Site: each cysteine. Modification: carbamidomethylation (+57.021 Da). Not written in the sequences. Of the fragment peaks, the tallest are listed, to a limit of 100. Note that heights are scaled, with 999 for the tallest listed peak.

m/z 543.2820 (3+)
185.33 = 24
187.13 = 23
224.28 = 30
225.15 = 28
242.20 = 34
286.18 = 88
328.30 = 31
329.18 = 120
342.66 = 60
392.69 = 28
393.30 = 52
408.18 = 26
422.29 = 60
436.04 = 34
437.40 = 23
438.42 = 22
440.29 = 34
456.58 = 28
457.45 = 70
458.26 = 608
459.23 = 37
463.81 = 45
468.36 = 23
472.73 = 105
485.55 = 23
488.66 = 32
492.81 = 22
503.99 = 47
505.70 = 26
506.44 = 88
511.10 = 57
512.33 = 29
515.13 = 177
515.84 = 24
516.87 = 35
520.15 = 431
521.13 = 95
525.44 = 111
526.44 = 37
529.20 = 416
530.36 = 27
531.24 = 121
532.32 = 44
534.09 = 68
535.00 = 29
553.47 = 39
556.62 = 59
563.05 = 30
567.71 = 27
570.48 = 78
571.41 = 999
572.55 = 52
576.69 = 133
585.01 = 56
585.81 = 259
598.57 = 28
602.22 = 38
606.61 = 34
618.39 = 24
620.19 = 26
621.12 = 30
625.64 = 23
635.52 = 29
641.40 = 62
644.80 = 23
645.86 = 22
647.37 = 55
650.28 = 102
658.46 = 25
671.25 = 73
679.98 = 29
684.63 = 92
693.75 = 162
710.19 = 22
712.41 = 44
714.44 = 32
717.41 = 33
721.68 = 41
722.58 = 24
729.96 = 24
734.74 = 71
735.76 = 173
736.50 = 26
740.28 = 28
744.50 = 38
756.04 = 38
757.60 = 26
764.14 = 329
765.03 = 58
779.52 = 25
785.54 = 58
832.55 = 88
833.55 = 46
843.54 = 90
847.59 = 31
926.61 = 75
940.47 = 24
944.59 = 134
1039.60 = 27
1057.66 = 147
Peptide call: VSK(+8)EDFETILESGR(+10) (0.99)
Chemical formula: C57[13C]12H112N12[15N]6O26 | Precursor mass error: +1.3 ppm | Intensity explained: 48% | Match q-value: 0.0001 | Measured neutral mass: 1626.824 Da | Residues the ladder does not order: V1-S2, K3-D5
Annotated peaks: 185.33: y1 +R(+10), 242.20: y2 +G, 329.18: y3 +S, 458.26: y4 +E, 571.41: y5 +L, 286.18: y5++, 684.63: y6 +I, 785.54: y7 +T, 393.30: y7++, 531.24: y9++ +FE, 187.13: b2 +VS, 714.44: b6, 843.54: b7 +E, 944.59: b8 +T, 472.73: b8++, 1057.66: b9 +I, 529.20: b9++, 585.81: b10++ +L, 650.28: b11++ +E, 693.75: b12++ +S, 224.28: y2-H2O, 440.29: y4-H2O, 459.23: y4 isotope, 572.55: y5 isotope

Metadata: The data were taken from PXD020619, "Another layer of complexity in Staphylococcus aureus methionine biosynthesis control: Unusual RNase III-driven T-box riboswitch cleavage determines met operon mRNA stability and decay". The sample analysed here came from Staphylococcus aureus subsp. aureus str. Newman. Peptides were generated by digestion with trypsin. Peptides were fragmented with CID. Expect fragment mass errors of up to 0.5 m/z.